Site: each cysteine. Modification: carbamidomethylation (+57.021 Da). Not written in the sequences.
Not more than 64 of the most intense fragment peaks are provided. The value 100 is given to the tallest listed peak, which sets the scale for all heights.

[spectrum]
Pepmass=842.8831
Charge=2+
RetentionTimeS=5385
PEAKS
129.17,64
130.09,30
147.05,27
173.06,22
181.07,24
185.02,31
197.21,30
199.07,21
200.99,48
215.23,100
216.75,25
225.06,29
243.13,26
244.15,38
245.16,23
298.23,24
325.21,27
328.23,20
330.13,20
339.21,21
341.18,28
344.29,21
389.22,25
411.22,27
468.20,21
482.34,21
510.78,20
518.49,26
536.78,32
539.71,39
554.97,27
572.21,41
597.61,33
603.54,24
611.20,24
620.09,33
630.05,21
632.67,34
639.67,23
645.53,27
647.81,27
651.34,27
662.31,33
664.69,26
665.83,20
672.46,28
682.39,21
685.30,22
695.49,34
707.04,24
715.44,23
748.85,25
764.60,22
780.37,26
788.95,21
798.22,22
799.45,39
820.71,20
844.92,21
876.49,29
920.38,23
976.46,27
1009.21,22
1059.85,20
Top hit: EILDTTDNINS[Phospho]AGNK (probable, 90%)
Modifications: phosphorylation on S11; Theoretical neutral mass: 1683.7353 Da; Precursor mass error: +9.7 ppm; Explained intensity: 22%; From protein: Vacuole transporter chaperone complex subunit 5 (VTC5, P38966); Protein positions: 306-320; Organism: Saccharomyces cerevisiae; Order not fixed by the main ion series: E1-I2, L3-S11, A12-N14
Identified fragments:
129.17 → y1-H2O
147.05 → y1
215.23 → a2
225.06 → b2-H2O
243.13 → b2
328.23 → a3
389.22 → y4
572.21 → b5 or y6-H3PO4
685.30 → y7-H3PO4
799.45 → y8-H3PO4

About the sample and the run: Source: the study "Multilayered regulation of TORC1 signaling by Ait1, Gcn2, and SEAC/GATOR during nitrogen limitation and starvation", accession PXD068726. The origin of the sample is Saccharomyces cerevisiae. Peptides were generated by digestion with trypsin. The data come from Orbitrap Fusion Lumos. The fragment scans are low resolution (about ±0.5 m/z).